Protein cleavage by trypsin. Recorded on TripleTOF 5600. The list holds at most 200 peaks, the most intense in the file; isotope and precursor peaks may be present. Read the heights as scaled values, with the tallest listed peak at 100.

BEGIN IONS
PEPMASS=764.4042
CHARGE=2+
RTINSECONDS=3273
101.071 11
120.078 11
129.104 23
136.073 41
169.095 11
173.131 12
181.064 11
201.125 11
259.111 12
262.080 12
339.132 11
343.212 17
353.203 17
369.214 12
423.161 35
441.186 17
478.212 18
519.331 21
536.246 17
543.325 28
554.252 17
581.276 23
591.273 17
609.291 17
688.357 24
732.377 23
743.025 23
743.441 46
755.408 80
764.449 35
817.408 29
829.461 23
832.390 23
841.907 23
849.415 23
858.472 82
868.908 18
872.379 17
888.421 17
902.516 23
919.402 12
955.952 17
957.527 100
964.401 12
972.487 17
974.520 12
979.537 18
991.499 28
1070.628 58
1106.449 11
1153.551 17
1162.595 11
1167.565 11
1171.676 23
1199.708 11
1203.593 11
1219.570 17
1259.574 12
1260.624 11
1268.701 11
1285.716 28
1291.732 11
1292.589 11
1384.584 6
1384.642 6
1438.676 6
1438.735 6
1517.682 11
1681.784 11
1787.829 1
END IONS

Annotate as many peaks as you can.
y(9) 957.527
y(8) 858.472
parent-H2O++ 755.408
y(10) 1070.628
y(7) 743.441
y(5) 543.325
y(12) 1285.716
y(11) 1171.676
y(3) 343.212
b(5)-NH3 554.252
int LSAP 369.214
a(1) 101.071
y(12)-NH3 1268.701

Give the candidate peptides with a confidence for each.
QNNTIVDTVLSAPR (probable, 90%)

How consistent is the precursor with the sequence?
m/z (calc) = 764.4099; error = -7.5 ppm.

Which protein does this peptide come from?
Integrin beta (A0A8C2FUU8), residues 938 to 951 (not unique: other genes encoding it, 38).

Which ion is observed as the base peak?
The signal at m/z 957.527 corresponds to y(9), namely the last 9 residues (VDTVLSAPR), charge 1+.